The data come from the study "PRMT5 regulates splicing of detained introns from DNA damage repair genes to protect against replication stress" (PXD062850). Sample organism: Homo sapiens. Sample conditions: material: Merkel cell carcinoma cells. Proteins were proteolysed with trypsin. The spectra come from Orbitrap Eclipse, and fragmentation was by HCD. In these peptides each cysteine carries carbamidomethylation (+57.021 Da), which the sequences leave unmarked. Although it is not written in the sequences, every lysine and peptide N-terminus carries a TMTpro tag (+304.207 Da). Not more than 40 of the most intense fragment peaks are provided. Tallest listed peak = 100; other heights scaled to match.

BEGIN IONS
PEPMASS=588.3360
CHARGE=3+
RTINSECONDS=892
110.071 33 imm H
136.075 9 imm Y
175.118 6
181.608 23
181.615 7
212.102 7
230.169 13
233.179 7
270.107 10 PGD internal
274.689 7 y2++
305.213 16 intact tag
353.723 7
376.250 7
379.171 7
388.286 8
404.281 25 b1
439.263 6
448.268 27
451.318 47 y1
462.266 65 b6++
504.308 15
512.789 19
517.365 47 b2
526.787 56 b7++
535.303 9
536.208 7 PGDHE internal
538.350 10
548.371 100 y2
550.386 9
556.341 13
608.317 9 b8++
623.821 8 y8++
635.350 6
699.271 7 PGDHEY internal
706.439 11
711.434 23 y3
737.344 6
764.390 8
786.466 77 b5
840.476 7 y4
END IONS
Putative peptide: VLPGDHEYPK (prob. 0.99)
Chemical formula: C69[13C]14H129N15[15N]4O22
Monoisotopic mass: 1761.9911 Da
Precursor mass error: -2.8 ppm
Intensity explained: 71%
Cleavages seen: 7 of 9
Protein: Trafficking protein particle complex subunit 11 (TRAPPC11, Q7Z392)
Species: Homo sapiens
Stretches of unproven order: P3-D5